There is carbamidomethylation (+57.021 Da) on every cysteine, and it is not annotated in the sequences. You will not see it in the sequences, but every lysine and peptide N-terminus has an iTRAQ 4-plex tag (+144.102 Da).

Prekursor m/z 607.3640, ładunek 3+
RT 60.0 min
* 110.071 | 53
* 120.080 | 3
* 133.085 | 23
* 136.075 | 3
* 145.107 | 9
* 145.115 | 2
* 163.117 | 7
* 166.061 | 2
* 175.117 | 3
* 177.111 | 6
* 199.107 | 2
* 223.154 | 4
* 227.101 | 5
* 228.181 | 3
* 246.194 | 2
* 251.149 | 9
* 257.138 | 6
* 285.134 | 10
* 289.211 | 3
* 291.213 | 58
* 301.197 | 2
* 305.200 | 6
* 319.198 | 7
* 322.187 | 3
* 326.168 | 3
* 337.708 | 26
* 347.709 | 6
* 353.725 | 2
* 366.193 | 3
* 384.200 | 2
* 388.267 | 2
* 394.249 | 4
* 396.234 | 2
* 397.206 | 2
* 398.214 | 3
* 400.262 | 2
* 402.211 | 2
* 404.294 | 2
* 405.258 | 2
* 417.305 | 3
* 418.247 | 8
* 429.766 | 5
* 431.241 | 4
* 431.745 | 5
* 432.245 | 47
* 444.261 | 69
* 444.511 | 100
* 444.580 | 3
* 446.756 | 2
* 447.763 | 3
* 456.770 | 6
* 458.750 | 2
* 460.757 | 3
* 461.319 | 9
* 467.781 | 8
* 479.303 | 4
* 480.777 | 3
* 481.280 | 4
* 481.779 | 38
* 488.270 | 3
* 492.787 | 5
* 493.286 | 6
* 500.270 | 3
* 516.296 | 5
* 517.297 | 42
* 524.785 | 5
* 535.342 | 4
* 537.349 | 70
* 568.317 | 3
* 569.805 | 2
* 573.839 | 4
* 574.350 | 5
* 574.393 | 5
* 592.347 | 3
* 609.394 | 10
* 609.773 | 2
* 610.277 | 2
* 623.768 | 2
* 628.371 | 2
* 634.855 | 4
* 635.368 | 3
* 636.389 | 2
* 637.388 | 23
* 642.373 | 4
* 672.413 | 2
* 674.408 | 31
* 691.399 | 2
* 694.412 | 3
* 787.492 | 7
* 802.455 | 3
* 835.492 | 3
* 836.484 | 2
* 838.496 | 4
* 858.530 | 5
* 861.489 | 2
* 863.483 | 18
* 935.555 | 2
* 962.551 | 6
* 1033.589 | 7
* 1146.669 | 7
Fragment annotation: 291.213 = y1 +K | 537.349 = y3 +FV | 674.408 = y4 +H | 337.708 = y4²⁺ | 787.492 = y5 +L | 394.249 = y5²⁺ | 858.530 = y6 +A | 429.766 = y6²⁺ | 479.303 = y7²⁺ +V | 592.347 = y9²⁺ +PE | 417.305 = b1 +K | 637.388 = b3 +GY | 319.198 = b3²⁺ | 863.483 = b5 +PE | 432.245 = b5²⁺ | 962.551 = b6 +V | 481.779 = b6²⁺ | 1033.589 = b7 +A | 517.297 = b7²⁺ | 1146.669 = b8 +L | 573.839 = b8²⁺ | 642.373 = b9²⁺ +H | 609.394 = a3 | 835.492 = a5 | 199.107 = internal PE-CO | 223.154 = internal LH-CO | 227.101 = internal PE | 251.149 = internal LH | 257.138 = internal HF-CO | 285.134 = internal HF | 322.187 = internal ALH | 326.168 = internal PEV | 384.200 = internal HFV | 397.206 = internal PEVA | 398.214 = internal LHF | 110.071 = H immonium | 120.080 = F immonium | 136.075 = Y immonium
Peptide: KGYPEVALHFVK
Confidence: 99%
Molecular formula: C79[13C]9H138N19[15N]3O19 | Error: -1.1 ppm | Intensity explained: 57% | Cleavages seen: 8 of 11 | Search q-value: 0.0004 | Measured neutral mass: 1819.070 Da

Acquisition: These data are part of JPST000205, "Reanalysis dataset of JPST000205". The sample material stems from Homo sapiens. Quantitative proteomics comparing a metastatic clone of the colorectal cancer cell line HCT116 with its non-metastatic parent clone. Samples were iTRAQ 4-plex labelled (metastatic: 116/117. iTRAQ 4-plex labelled peptides from HCT116 clones, SCX fractionation, reversed-phase LC-MS/MS on LTQ Orbitrap Velos with HCD (and CID) fragmentation. Proteins were proteolysed with trypsin. Recorded on LTQ Orbitrap Velos.